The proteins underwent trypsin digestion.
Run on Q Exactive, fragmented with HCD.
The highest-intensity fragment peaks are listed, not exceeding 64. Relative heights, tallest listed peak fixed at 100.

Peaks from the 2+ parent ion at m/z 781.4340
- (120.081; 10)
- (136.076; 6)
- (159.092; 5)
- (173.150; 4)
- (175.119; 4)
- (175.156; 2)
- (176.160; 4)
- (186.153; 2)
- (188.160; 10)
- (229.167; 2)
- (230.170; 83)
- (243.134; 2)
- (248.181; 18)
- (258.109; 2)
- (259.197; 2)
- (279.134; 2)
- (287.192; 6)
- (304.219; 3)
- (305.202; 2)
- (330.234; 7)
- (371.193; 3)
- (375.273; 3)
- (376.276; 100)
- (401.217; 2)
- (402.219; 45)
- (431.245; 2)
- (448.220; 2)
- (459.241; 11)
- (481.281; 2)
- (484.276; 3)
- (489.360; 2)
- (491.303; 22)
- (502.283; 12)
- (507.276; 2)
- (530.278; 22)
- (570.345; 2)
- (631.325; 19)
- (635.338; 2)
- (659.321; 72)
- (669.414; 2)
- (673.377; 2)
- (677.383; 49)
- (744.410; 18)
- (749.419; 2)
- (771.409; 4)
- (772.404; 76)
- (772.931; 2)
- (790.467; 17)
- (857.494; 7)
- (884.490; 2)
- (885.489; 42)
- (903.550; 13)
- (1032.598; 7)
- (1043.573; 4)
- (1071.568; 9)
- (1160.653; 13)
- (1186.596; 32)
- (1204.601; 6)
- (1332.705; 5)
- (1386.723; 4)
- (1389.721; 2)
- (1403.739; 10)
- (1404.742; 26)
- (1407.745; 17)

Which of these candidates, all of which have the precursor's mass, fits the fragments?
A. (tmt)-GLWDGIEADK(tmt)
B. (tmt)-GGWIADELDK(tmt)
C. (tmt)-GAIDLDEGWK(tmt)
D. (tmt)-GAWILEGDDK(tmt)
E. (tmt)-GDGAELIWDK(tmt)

E: (tmt)-GDGAELIWDK(tmt). Match counts for b and y ions: 6 for A, 6 for B, 3 for C, 5 for D and 16 for E.

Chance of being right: 99%
Ions assigned:
* 376.276 = y1
* 230.170 = cleaved tag
* 772.404 = b6
* 659.321 = b5
* 677.383 = y3
* 402.219 = b2
* 885.489 = b7
* 1186.596 = b9
* 530.278 = b4
* 491.303 = y2
* 631.325 = a5
* 744.410 = a6
* 790.467 = y4
* 903.550 = y5
* 1160.653 = y8
* 502.283 = a4
* 459.241 = b3
* 1071.568 = b8
* 1032.598 = y6
* 857.494 = a7
* 287.192 = b1
* 159.092 = immonium W
* 1043.573 = a8
* 371.193 = int(GAEL)
* 259.197 = a1
* 243.134 = int(EL)
* 431.245 = a3
* 258.109 = int(GAE)